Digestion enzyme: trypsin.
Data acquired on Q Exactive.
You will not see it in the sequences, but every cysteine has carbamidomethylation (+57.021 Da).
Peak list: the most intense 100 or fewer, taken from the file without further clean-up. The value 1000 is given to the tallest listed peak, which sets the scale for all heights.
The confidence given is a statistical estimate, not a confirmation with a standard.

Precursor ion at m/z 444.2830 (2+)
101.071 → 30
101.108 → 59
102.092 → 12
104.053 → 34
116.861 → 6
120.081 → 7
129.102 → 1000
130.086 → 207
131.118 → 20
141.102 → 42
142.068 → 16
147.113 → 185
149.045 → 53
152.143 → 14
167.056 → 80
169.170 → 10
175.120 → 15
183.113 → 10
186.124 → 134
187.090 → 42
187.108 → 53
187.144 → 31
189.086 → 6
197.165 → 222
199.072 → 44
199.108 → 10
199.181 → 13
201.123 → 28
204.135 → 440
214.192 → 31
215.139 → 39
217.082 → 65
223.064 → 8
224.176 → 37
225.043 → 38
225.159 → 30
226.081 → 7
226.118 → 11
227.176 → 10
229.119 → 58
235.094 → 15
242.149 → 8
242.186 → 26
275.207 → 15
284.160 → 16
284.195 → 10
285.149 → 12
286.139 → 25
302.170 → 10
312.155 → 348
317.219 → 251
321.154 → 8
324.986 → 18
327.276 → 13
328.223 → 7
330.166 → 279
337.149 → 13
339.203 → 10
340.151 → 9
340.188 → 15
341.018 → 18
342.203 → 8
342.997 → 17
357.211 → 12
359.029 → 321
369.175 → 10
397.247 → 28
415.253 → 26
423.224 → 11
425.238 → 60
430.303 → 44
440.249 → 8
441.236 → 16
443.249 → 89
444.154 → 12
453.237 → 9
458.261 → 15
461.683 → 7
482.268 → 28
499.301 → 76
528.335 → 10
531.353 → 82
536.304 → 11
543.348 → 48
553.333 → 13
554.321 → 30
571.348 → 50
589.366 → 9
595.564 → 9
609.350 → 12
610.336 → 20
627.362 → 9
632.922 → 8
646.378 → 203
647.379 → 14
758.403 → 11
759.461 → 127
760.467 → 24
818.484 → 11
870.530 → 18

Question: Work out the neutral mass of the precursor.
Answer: With 1.00728 as the proton mass, (m/z − 1.00728) × 2 = 886.551 Da.

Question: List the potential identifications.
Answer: KIDTLLGK
Certainty: 99%

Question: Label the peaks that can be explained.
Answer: 147.113 is y1, 204.135 is y2, 317.219 is y3, 430.303 is y4, 531.353 is y5, 646.378 is y6, 759.461 is y7, 242.186 is b2, 357.211 is b3, 458.261 is b4, 571.348 is b5, 129.102 is y1-H2O, 130.086 is y1-NH3, 186.124 is y2-H2O, 187.108 is y2-NH3, 224.176 is b2-H2O, 225.159 is b2-NH3, 339.203 is b3-H2O, 340.188 is b3-NH3, 440.249 is b4-H2O, 441.236 is b4-NH3, 553.333 is b5-H2O, 554.321 is b5-NH3, 101.108 is a1, 214.192 is a2, 543.348 is a5, 284.195 is LLG internal, 312.155 is IDT-H2O internal, 328.223 is TLL internal, 330.166 is IDT internal, 443.249 is IDTL internal, 647.379 is y6 iso1, 760.467 is y7 iso1

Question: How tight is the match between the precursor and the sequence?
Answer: Theoretical m/z 444.2817; mass error +3.0 ppm.

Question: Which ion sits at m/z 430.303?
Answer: The ion at m/z 430.303 is y4, corresponding to the last 4 residues (LLGK), charge 1+.